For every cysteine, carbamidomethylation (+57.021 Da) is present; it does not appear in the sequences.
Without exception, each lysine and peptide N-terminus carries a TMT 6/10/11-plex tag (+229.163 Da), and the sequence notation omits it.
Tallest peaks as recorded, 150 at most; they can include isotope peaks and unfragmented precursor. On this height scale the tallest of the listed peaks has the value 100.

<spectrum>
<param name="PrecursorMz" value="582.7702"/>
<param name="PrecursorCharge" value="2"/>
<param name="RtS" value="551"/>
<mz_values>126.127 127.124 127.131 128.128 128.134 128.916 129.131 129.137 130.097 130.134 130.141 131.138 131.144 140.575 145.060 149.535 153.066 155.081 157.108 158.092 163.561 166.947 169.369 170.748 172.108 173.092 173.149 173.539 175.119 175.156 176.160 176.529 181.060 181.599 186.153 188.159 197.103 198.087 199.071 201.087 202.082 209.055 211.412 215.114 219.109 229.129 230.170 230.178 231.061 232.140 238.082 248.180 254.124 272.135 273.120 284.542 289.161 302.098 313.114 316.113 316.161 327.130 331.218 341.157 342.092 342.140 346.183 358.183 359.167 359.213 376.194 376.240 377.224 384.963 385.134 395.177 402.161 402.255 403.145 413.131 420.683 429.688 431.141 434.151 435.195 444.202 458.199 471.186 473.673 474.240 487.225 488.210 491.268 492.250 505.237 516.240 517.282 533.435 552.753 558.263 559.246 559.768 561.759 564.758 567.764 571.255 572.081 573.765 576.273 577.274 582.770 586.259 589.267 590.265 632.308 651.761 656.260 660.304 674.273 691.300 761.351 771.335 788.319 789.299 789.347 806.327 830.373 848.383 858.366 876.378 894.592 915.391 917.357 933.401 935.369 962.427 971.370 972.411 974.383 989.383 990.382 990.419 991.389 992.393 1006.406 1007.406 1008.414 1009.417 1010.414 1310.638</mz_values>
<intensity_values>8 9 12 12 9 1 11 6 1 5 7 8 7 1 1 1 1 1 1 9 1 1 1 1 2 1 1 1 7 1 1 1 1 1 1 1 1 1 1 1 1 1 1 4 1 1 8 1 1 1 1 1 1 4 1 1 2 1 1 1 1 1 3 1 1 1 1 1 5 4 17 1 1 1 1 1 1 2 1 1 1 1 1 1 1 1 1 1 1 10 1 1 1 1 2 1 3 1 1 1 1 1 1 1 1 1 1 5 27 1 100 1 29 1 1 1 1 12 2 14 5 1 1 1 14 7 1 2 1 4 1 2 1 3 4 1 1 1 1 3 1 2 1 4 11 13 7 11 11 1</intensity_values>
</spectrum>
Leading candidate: EDDAESGGR (99%)
Calculated monoisotopic mass: 1163.5257 Da | Mass error: +0.1 ppm | Share of listed intensity explained: 79% | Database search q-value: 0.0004 | Source protein: Band 4.1-like protein 1 (Epb41l1, Q9WTP0) | Protein's organism: Rattus norvegicus | Measured neutral mass: 1163.526 Da
Labelled peaks:
126.127 → reporter
127.124 → reporter
127.131 → reporter
128.128 → reporter
128.134 → reporter
129.131 → reporter
129.137 → reporter
130.134 → reporter
130.141 → reporter
131.138 → reporter
131.144 → reporter
145.060 → SG internal
157.108 → y1-18
158.092 → y1-17
173.092 → AE-28 internal
175.119 → y1
201.087 → AE internal
202.082 → SGG internal
215.114 → y2-17
230.170 → intact tag
231.061 → DD internal
232.140 → y2
272.135 → y3-17
289.161 → y3
302.098 → DDA internal
316.113 → DAE internal
331.218 → a1
358.183 → y4-18
359.167 → y4-17
359.213 → b1
376.194 → y4
403.145 → DAES internal
431.141 → DDAE internal
474.240 → b2
487.225 → y5-18
488.210 → y5-17
505.237 → y5
558.263 → y6-18
559.246 → y6-17
571.255 → b3-18
573.765 → precursor-18^2+
576.273 → y6
577.274 → y6 13C
582.770 → precursor^2+
589.267 → b3
590.265 → b3 13C
632.308 → a4
660.304 → b4
674.273 → y7-17
691.300 → y7
761.351 → a5
771.335 → b5-18
788.319 → y8-18
789.299 → y8-17
789.347 → b5
806.327 → y8
848.383 → a6
858.366 → b6-18
876.378 → b6
915.391 → b7-18
933.401 → b7
962.427 → a8
972.411 → b8-18
990.419 → b8

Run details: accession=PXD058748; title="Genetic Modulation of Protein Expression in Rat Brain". The sample was prepared from Rattus norvegicus. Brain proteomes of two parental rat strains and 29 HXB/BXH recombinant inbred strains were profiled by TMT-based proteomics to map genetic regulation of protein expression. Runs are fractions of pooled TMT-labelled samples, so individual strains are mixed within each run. Proteins were cut into peptides with trypsin. Acquisition details: instrument Orbitrap Fusion, fragmentation HCD.